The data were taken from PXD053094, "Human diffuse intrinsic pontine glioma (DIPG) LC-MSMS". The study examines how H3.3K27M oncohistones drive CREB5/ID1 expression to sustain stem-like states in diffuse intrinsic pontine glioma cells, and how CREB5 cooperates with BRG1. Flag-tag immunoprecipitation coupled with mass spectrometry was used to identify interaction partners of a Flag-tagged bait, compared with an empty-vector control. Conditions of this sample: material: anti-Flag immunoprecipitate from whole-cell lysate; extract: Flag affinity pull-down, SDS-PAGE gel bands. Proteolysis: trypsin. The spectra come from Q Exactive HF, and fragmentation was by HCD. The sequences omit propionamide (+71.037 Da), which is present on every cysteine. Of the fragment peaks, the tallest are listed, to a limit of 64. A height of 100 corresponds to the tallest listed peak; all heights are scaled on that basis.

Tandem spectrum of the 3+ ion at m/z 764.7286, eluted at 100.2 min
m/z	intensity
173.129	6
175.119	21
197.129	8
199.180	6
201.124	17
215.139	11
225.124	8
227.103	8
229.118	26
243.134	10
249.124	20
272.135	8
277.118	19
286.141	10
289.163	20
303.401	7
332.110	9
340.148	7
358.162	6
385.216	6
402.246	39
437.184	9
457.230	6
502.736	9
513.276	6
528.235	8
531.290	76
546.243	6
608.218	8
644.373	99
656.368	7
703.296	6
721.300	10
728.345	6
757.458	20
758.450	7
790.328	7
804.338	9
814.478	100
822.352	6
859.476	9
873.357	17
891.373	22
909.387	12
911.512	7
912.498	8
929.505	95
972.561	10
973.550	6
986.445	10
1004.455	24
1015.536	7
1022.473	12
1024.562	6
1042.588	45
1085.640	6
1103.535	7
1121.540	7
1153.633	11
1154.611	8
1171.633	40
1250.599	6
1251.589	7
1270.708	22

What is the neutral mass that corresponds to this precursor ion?
Subtract 1.00728 from the m/z and multiply the result by 3: 2291.164 Da.

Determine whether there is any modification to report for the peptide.
Nope.

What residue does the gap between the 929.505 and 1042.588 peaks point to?
The gap amounts to 113.083; the matching residue is leucine or isoleucine (L/I) at residue mass 113.084.

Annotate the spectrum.
y(7): 814.48
y(5): 644.37
y(8): 929.51
y(4): 531.29
y(9): 1042.59
y(10): 1171.63
y(3): 402.25
DL internal: 229.12
b(9)-H2O: 1004.46
b(8)-H2O: 891.37
y(11): 1270.71
y(1): 175.12
y(2): 289.16
a(2): 249.12
y(6): 757.46
b(2): 277.12
SI internal: 201.12
b(8): 909.39
b(9): 1022.47
LT internal: 215.14
LDG internal: 286.14
EL internal: 243.13
b(6): 721.30
b(7)-H2O: 804.34
SED internal: 332.11
LT-H2O internal: 197.13
EL-H2O internal: 225.12
b(5): 608.22
y(10)-NH3: 1154.61
y(2)-NH3: 272.14
EDL-H2O internal: 340.15
b(10): 1121.54
b(10)-H2O: 1103.54
VELD internal: 457.23
SI-CO internal: 173.13
EDL internal: 358.16
b(7): 822.35
b(6)-H2O: 703.30
y(4)-H2O: 513.28
y(3)-NH3: 385.22

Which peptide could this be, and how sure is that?
FESEDLTSIVELDGLLEINR (firm)